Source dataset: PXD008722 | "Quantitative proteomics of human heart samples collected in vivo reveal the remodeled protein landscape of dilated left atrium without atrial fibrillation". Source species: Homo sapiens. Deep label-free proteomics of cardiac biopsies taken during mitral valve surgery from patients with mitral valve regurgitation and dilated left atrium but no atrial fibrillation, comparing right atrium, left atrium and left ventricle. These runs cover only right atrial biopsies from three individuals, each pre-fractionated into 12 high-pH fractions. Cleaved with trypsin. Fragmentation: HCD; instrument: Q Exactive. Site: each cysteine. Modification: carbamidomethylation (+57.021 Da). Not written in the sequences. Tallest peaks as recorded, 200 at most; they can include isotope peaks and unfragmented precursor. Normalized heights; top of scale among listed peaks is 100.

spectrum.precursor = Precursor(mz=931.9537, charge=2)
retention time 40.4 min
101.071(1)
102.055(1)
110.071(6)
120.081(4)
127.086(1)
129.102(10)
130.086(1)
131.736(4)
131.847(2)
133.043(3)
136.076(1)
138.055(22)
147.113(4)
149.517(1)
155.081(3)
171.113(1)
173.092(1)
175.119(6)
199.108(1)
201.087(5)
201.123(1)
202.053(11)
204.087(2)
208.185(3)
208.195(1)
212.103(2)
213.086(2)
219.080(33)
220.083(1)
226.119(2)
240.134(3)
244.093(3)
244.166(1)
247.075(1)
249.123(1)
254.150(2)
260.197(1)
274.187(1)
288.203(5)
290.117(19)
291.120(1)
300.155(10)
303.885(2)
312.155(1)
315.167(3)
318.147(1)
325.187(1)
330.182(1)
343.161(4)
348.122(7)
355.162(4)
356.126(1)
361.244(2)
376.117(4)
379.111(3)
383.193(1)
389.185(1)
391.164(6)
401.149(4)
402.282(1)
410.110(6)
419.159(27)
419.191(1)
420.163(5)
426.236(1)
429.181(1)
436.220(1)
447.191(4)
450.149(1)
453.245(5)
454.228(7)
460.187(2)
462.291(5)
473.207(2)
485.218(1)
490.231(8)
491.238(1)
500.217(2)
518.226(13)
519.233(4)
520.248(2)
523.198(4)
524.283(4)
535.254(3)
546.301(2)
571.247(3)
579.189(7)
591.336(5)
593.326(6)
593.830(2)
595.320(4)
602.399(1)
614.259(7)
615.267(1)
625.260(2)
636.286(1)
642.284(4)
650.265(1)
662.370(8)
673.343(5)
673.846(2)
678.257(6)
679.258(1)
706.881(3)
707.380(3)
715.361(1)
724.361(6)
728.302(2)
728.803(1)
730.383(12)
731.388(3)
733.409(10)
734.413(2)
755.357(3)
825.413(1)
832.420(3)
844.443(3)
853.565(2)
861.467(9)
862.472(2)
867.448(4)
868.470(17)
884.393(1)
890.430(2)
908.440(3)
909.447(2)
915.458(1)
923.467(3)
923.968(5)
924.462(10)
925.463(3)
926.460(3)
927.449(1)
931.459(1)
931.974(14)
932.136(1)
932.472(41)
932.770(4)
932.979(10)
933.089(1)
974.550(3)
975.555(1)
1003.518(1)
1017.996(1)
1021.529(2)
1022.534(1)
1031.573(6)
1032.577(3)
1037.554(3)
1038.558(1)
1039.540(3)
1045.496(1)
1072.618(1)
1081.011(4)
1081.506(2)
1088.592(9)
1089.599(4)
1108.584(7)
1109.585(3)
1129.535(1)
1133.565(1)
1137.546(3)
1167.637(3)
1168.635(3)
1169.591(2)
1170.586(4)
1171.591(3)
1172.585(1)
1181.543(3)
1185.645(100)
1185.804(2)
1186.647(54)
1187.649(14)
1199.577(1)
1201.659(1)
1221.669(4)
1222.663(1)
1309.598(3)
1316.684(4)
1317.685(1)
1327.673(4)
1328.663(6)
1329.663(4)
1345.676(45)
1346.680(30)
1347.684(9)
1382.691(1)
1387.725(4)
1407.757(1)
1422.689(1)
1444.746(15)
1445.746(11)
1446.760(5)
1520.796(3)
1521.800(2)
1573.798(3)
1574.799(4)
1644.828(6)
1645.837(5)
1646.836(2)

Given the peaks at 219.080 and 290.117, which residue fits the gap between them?
Spacing 71.037 -> alanine (A), residue mass 71.037.

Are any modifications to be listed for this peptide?
Yes, this peptide carries oxidation on M2.

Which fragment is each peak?
147.11: y1
260.20: y2
361.24: y3
462.29: y4
591.34: y5
662.37: y6
733.41: y7
861.47: y8
974.55: y9
1031.57: y10
1088.59: y11
1185.65: y12
593.33: y12++
1345.68: y13
673.34: y13++
1444.75: y14
1573.80: y15
1644.83: y16
219.08: b2
290.12: b3
419.16: b4
518.23: b5
678.26: b6
129.10: y1-H2O
130.09: y1-NH3
844.44: y8-NH3
1167.64: y12-H2O
1327.67: y13-H2O
155.08: b2-CH4SO
226.12: b3-CH4SO
355.16: b4-CH4SO
401.15: b4-H2O
454.23: b5-CH4SO
500.22: b5-H2O
614.26: b6-CH4SO
391.16: a4
490.23: a5
650.27: a6
171.11: internal-GL
173.09: internal-AE-CO
201.09: internal-AE
212.10: internal-PGG
300.16: internal-AEV
325.19: internal-PGGL
348.12: internal-M[Oxidation]AE
447.19: internal-M[Oxidation]AEV
453.25: internal-PGGLQ
460.19: internal-AEVC
524.28: internal-PGGLQA
101.07: Q immonium
102.06: E immonium
133.04: C(cam) immonium
220.08: b2 isotope
291.12: b3 isotope
420.16: b4 isotope
491.24: a5 isotope
519.23: b5 isotope
593.83: y12++ isotope
615.27: b6-CH4SO isotope
673.85: y13++ isotope
679.26: b6 isotope
734.41: y7 isotope
862.47: y8 isotope
975.56: y9 isotope
1032.58: y10 isotope
1089.60: y11 isotope
1168.64: y12-H2O isotope
1186.65: y12 isotope
1187.65: y12 2nd isotope
1346.68: y13 isotope
1347.68: y13 2nd isotope
1445.75: y14 isotope
1446.76: y14 2nd isotope
1574.80: y15 isotope
1645.84: y16 isotope
1646.84: y16 2nd isotope

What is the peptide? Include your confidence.
AM[Oxidation]AEVCPGGLQAAETTLK
Assignment confidence: confident, 99%